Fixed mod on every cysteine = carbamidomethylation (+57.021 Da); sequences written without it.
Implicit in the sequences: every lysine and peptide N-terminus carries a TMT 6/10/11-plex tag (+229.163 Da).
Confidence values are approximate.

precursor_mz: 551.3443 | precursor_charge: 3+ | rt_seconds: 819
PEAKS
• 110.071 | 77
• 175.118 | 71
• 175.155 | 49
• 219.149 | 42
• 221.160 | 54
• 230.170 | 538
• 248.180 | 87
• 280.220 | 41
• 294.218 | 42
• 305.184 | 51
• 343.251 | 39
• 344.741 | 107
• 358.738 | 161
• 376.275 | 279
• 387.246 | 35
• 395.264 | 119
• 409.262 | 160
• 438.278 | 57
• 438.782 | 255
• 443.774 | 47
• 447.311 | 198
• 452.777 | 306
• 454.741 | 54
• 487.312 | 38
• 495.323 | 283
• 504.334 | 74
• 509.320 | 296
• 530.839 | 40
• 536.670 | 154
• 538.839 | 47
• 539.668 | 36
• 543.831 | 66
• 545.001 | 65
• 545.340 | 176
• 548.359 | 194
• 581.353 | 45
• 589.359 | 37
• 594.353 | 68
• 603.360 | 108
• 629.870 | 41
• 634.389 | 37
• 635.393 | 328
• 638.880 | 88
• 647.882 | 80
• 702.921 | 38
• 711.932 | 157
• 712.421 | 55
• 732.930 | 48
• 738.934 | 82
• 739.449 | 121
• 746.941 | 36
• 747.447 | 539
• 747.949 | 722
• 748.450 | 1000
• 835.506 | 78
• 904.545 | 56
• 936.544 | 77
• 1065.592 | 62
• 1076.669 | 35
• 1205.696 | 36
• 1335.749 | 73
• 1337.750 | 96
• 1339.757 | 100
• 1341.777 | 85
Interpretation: KETSLSTAK
Conf.: 0.99
Modified residues: only the fixed ones | Theoretical neutral mass: 1651.0125 Da | Explained intensity: 39% | Bond coverage: 8 of 8 | Protein: EMAP like 4 (EML4, A0A8V0Z7Y3) | Position in protein: 147-155 | Species: Gallus gallus | Residues the ladder does not order: none
Peak annotations: y1 (376.275), y2 (447.311), y3 (548.359), y4 (635.393), y6 (835.506), y7 (936.544), y8 (1065.592), b1²⁺ (294.218), b2²⁺ (358.738), b3²⁺ (409.262), b4 (904.545), b4²⁺ (452.777), b5²⁺ (509.320), b7 (1205.696), b7²⁺ (603.360), b8²⁺ (638.880), b4-H2O²⁺ (443.774), b6-H2O²⁺ (543.831), b7-H2O²⁺ (594.353), b8-H2O²⁺ (629.870), precursor-H2O³⁺ (545.340), tag ion (230.170)

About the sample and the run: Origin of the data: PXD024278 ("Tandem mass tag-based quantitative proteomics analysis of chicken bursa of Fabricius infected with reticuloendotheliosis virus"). Derived from Gallus gallus. The study examines how reticuloendotheliosis virus infection changes the proteome of the chicken bursa of Fabricius over time. Uninfected control chickens were compared with chickens 7, 14, 21 and 28 days after intraperitoneal infection, three chickens per group, using TMT labelling with all groups pooled in each multiplexed set. The sample: strain: specific-pathogen-free chicken; material: bursa of Fabricius; fraction: 8. enzyme=trypsin. Setup: Q Exactive Plus, HCD.